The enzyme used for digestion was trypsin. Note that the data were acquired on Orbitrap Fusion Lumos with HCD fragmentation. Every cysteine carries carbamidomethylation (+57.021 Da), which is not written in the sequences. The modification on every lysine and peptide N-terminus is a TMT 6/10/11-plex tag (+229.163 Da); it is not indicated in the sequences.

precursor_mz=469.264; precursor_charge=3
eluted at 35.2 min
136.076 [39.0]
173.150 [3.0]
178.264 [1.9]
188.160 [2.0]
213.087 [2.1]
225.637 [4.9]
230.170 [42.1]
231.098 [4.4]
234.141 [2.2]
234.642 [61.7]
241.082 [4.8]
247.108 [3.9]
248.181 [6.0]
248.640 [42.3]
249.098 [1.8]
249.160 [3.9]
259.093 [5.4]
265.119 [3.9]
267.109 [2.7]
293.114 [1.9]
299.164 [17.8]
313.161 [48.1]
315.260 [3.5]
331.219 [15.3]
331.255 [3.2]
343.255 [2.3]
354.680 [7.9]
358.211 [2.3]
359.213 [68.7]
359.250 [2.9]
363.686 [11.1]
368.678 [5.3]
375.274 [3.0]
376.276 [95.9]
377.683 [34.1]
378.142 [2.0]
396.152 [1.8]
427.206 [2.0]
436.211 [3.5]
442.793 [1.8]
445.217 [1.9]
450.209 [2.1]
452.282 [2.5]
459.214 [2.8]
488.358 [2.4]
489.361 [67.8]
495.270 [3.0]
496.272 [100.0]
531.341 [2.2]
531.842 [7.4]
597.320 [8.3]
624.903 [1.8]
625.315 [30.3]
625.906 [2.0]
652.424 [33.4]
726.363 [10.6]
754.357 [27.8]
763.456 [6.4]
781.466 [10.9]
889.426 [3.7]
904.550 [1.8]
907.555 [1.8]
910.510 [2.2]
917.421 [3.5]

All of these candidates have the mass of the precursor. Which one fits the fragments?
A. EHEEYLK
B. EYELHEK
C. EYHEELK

Option A: EHEEYLK. b and y ions matched to peaks: 14 for A, 2 for B and 5 for C.

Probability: 99%
Matched peaks: 136.076 (imm. Y) | 230.170 (cleaved tag) | 231.098 (EE-CO internal) | 241.082 (EE-H2O internal) | 248.640 (b2 2+) | 249.098 (HE-H2O internal) | 259.093 (EE internal) | 265.119 (EY-CO internal) | 267.109 (HE internal) | 293.114 (EY internal) | 313.161 (b3 2+) | 331.219 (a1) | 359.213 (b1) | 359.250 (y1-NH3) | 368.678 (b4-H2O 2+) | 376.276 (y1) | 377.683 (b4 2+) | 378.142 (HEE-H2O internal) | 396.152 (HEE internal) | 450.209 (b5-H2O 2+) | 459.214 (b5 2+) | 489.361 (y2) | 496.272 (b2) | 597.320 (a3) | 625.315 (b3) | 652.424 (y3) | 726.363 (a4) | 754.357 (b4) | 763.456 (y4-H2O) | 781.466 (y4) | 889.426 (a5) | 910.510 (y5) | 917.421 (b5)